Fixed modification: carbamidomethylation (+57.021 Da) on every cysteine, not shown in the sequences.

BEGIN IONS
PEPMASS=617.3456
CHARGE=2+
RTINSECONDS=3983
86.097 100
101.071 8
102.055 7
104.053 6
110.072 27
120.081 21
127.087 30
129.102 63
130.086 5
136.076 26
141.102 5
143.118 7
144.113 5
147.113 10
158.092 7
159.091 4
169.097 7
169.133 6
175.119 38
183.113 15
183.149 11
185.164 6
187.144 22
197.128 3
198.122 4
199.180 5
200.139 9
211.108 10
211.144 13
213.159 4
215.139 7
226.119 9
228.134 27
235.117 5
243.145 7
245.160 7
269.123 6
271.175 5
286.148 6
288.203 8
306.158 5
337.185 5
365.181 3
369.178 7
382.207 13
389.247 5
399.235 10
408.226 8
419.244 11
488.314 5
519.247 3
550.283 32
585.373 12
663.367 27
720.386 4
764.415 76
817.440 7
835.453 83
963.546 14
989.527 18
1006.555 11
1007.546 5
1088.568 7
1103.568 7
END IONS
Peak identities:
y1 +R: 175.12
y2 +L: 288.20
y3 +M: 419.24
y4 +M: 550.28
y5 +I: 663.37
y6 +T: 764.42
y7 +A: 835.45
y8 +K[+43.0058]: 1006.56
b2 +LN: 228.13
b3 +K[+43.0058]: 399.24
b7 2+: 408.23
y1-NH3: 158.09
y2-NH3: 271.18
y7-H2O: 817.44
y8-NH3: 989.53
y9-NH3: 1103.57
b2-NH3: 211.11
b3-NH3: 382.21
a2: 200.14
TI-CO internal: 187.14
TI-H2O internal: 197.13
TI internal: 215.14
K[+43.0058]A internal: 243.15
NK[+43.0058] internal: 286.15
Imm-L/I: 86.10
Imm-M: 104.05
First choice: LNK[+43.0058]ATIMMLR - 0.90
Mods: carbamylation on K3
Elemental formula: C52H96N16O14S2
Theoretical neutral mass: 1232.6733 Da
Matched intensity: 59%
Bonds covered: 8 of 9
Source protein: Large ribosomal subunit protein uL30 (DPMN_069956, A0A9D3Z553)
Protein positions: 121-130
Taxon: Dreissena polymorpha
Measured neutral mass: 1232.677 Da
Order not shown by the fragments: L1-N2

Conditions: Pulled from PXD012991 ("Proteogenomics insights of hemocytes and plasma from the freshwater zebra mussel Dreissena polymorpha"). organism=Dreissena polymorpha. The digest was prepared with trypsin. The peptides were measured on Q Exactive.